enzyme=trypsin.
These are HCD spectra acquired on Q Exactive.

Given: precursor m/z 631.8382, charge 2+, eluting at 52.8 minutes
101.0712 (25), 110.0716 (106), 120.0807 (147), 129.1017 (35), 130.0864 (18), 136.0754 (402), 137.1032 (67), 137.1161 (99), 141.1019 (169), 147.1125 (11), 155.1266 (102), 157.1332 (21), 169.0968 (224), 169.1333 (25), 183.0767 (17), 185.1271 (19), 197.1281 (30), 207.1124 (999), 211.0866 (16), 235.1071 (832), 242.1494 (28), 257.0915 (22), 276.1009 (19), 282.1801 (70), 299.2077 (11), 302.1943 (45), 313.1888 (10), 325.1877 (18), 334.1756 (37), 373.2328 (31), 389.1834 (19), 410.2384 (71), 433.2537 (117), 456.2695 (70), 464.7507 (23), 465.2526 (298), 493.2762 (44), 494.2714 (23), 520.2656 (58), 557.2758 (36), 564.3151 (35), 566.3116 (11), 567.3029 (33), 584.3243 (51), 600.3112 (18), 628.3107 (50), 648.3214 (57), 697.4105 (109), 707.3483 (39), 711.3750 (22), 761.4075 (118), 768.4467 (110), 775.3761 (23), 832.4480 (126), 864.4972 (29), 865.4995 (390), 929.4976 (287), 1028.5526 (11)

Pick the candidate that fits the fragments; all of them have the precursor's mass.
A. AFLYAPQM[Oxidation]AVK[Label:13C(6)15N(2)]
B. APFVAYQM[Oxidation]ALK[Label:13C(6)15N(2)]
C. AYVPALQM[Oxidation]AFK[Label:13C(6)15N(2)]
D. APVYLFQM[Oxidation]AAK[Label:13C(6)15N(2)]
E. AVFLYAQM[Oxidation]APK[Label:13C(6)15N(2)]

C
b and y ions matched in the spectrum: 1 for A, 2 for B, 11 for C, 3 for D and 1 for E.

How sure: secure
Peak identities: [(101.0712, "Imm-Q"), (120.0807, "Imm-F"), (136.0754, "Imm-Y"), (137.1161, "y1-H2O"), (141.1019, "int. PA-CO"), (155.1266, "y1"), (157.1332, "int. AL-CO"), (169.0968, "int. PA"), (169.1333, "int. VP-CO"), (185.1271, "int. AL"), (197.1281, "int. VP"), (207.1124, "a2"), (235.1071, "b2"), (242.1494, "int. LQ"), (276.1009, "int. QM[Oxidation]"), (282.1801, "int. PAL"), (302.1943, "y2"), (313.1888, "int. ALQ"), (334.1756, "b3"), (373.2328, "y3"), (389.1834, "int. LQM[Oxidation]"), (410.2384, "int. PALQ"), (433.2537, "y8-CH4SO++"), (456.2695, "y4-CH4SO"), (465.2526, "y8++"), (520.2656, "y4"), (557.2758, "int. PALQM[Oxidation]"), (584.3243, "y5-CH4SO"), (628.3107, "int. PALQM[Oxidation]A"), (648.3214, "y5"), (697.4105, "y6-CH4SO"), (761.4075, "y6"), (768.4467, "y7-CH4SO"), (832.4480, "y7"), (865.4995, "y8-CH4SO"), (929.4976, "y8")]